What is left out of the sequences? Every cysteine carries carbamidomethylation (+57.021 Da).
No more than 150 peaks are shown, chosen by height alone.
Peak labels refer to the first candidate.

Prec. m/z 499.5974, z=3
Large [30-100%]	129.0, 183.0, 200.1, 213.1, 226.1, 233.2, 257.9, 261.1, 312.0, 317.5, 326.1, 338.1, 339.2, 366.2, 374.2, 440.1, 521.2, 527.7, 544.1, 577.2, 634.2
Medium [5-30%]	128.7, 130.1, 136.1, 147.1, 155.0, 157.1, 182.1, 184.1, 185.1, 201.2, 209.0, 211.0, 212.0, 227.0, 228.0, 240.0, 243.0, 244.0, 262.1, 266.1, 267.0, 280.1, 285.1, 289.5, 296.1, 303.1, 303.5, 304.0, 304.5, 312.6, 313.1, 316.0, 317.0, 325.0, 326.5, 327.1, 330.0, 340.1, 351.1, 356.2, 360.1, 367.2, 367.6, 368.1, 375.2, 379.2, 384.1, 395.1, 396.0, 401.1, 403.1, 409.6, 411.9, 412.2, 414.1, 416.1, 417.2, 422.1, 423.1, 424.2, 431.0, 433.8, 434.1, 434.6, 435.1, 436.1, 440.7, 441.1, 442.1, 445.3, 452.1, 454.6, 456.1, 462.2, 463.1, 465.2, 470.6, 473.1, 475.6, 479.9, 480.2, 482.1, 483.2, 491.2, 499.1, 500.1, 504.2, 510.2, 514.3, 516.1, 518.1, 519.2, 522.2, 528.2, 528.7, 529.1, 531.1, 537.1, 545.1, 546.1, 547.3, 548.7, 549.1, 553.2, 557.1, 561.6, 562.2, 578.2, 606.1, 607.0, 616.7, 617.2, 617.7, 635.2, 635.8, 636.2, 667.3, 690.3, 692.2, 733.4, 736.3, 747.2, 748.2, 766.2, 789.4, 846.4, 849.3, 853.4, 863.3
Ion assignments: 147.1 -> y1; 374.2 -> b3; 445.3 -> b4; 527.7 -> b10^2; 129.0 -> y1-H2O
Peptide call: EPM(ox)ASEAIHALALK
Est. probability: 90%
Modified residues: oxidation on M3 | Molecular formula: C65H109N17O21S | Calculated monoisotopic mass: 1495.7705 Da | Share of listed intensity explained: 6% | Bonds covered: 4 of 13 | Source protein: BolA-like protein (Tery_0678, Q118F9) | Observed mass: 1495.770 Da | Residues whose order the peaks leave open: E1-M3, S5-A10, L11-L13

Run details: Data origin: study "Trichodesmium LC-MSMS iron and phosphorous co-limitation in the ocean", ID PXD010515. The analysed material came from Trichodesmium erythraeum IMS101. Protease: trypsin. Instrument used: Orbitrap Fusion. Fragment masses are of low resolution, good to about 0.5 m/z.